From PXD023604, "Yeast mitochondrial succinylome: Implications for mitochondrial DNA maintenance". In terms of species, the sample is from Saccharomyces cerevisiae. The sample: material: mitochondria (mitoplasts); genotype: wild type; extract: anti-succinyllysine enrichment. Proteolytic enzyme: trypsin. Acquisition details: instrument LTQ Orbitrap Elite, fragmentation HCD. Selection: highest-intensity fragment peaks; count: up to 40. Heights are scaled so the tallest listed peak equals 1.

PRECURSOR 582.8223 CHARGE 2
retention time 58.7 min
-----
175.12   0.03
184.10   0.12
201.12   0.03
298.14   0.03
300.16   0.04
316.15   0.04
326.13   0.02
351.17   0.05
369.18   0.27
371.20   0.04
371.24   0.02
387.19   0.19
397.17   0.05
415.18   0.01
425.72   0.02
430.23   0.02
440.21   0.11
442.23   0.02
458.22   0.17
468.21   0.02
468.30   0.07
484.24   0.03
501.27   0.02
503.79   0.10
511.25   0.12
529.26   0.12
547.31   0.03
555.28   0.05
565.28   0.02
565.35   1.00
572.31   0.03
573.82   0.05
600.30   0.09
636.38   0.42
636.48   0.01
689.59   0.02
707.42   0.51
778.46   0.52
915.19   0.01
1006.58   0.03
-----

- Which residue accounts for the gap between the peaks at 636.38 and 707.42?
  Here the gap is 71.04, a match for alanine (A) with its residue mass of 71.04.

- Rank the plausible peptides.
  ASK[Succinyl]AAAPPPVR
Reliability: 0.90

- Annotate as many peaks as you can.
  175.12	y1
298.14	internal-SK[Succinyl]-H2O
300.16	internal-K[Succinyl]A
316.15	internal-SK[Succinyl]
369.18	b3-H2O
371.24	y3
387.19	b3
430.23	a4
440.21	b4-H2O
442.23	internal-K[Succinyl]AAA
458.22	b4
468.30	y4
501.27	a5
503.79	y9^2
511.25	b5-H2O
529.26	b5
547.31	y10^2
565.35	y5
572.31	a6
573.82	parent-H2O^2
600.30	b6
636.38	y6
707.42	y7
778.46	y8
1006.58	y9

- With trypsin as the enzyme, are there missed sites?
  Zero missed sites.